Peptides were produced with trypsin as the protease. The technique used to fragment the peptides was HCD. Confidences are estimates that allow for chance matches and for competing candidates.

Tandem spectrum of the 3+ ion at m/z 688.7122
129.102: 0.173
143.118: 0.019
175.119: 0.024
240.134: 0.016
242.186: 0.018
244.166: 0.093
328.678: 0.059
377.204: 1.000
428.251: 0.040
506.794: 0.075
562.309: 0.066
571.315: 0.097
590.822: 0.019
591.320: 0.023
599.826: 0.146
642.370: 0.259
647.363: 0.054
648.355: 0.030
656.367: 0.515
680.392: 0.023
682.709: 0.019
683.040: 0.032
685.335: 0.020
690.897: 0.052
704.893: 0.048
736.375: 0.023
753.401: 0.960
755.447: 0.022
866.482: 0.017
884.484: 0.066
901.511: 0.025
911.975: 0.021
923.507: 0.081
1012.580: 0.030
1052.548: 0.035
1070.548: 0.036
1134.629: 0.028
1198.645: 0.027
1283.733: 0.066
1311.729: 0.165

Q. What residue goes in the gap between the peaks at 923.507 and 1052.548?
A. They sit 129.041 apart, and that matches glutamate (E) (residue mass 129.043).

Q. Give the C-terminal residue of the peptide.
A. Arginine, written R.

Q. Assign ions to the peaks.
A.
175.119,y1
242.186,b2
328.678,y5^2
377.204,y6^2
428.251,int(KEGI)
506.794,b8^2
562.309,b9-18^2
571.315,b9^2
590.822,y10^2
591.320,y10^2+i
599.826,b10^2
647.363,b11-18^2
656.367,b11^2
682.709,p-18^3
683.040,p-17^3
704.893,b12^2
736.375,y6-17
753.401,y6
755.447,b6
866.482,y7
884.484,b7
911.975,y15^2
923.507,y8
1012.580,b8
1052.548,y9
1198.645,b10
1283.733,a11
1311.729,b11

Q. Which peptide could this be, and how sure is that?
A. IKERVEEKEGIPPQQQR
Confidence: 99%

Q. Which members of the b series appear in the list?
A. b2, b6, b7, b8, b9, b10, b11 and b12.

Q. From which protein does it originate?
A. Ubiquitin-like protein NEDD8 (NEDD8, Q15843), residues 26 to 42.

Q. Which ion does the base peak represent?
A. m/z 377.204: y6^2, the last 6 residues (PPQQQR), charge 2+.

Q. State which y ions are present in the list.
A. y1, y5, y6, y7, y8, y9, y10 and y15.